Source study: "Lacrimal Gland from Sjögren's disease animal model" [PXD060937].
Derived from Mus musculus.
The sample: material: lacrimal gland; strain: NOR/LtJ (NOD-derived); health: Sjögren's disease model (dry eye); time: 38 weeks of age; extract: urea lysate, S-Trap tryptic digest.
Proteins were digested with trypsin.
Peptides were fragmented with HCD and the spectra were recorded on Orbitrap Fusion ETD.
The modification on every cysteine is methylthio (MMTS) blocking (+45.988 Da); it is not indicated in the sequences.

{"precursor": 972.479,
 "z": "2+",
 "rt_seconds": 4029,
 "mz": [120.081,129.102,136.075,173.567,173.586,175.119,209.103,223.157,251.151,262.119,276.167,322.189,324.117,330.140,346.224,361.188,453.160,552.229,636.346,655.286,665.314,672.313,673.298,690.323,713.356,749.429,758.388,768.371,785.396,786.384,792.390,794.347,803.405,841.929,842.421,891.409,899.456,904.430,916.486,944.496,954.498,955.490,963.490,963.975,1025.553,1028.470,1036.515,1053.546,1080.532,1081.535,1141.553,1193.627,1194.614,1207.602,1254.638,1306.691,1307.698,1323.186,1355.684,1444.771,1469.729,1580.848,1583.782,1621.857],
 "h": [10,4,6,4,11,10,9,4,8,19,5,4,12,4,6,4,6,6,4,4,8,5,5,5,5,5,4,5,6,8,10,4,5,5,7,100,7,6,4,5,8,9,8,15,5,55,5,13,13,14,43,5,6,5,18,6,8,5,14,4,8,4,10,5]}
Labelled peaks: 175.12 [y1]; 324.12 [y2]; 453.16 [y3]; 552.23 [y4]; 665.31 [y5]; 891.41 [y7]; 1028.47 [y8]; 1141.55 [y9]; 1254.64 [y10]; 1355.68 [y11]; 1469.73 [y12]; 1583.78 [y13]; 792.39 [y13(2+)]; 841.93 [y14(2+)]; 262.12 [b2]; 361.19 [b3]; 690.32 [b6]; 803.41 [b7]; 916.49 [b8]; 1053.55 [b9]; 672.31 [b6-H2O]; 673.30 [b6-NH3]; 785.40 [b7-H2O]; 786.38 [b7-NH3]; 1036.52 [b9-NH3]; 1025.55 [a9]; 963.98 [p-NH3(2+)]; 223.16 [int LH-CO]; 251.15 [int LH]; 330.14 [int NNT]; 120.08 [immonium F]
Leading candidate: FNVNNTILHPEIVECR (firm, 99%)
Monoisotopic mass: 1942.9393 Da | Explained intensity: 68% | Cleavages seen: 13 of 15 | Source protein: Xaa-Pro dipeptidase (Pepd, Q11136) | Residues: 169-184 | Order not fixed by the main ion series: F1-N2, P10-E11